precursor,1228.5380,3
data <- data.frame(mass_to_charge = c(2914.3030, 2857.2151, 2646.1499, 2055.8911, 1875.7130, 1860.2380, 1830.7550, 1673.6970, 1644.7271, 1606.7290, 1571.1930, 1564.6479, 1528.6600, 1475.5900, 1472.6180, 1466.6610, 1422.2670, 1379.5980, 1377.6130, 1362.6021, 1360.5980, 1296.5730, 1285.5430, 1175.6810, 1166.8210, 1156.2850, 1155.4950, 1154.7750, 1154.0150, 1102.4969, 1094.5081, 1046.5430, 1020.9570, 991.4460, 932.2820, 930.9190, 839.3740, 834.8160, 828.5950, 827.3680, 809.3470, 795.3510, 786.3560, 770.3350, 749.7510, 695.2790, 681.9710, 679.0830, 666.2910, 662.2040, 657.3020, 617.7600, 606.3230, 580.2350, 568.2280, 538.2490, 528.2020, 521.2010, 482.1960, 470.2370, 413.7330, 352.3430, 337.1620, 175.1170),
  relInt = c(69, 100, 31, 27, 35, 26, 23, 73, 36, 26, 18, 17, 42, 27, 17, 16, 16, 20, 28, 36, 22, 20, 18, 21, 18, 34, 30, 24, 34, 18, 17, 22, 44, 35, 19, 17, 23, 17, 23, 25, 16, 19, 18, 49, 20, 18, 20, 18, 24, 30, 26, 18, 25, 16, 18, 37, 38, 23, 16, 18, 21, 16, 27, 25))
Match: GSQGSQGPAGPP[Oxidation]GP[Oxidation]P[Oxidation]GPP[Oxidation]GPP[Oxidation]GVSGGGYDFGFEGDFYR [25%] or GSQGSQGPAGP[Oxidation]P[Oxidation]GPP[Oxidation]GPP[Oxidation]GPP[Oxidation]GVSGGGYDFGFEGDFYR [5%] or another sequence or form [70%]
Peak annotations (top candidate): {"y1": 175.1170, "b6-NH3": 528.2020, "y10-H2O++": 617.7600, "y5": 657.3020, "b9": 770.3350, "y6": 786.3560, "b10-H2O": 809.3470, "b10": 827.3680, "y22++": 1154.0150, "b16-NH3": 1360.5980, "b16": 1377.6130, "y12": 1472.6180, "b19": 1644.7271, "y15": 1673.6970, "y28": 2857.2151, "y29": 2914.3030}

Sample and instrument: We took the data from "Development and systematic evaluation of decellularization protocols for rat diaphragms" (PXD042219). Organism: Rattus norvegicus. The proteins underwent trypsin digestion. The spectra were recorded on impact II.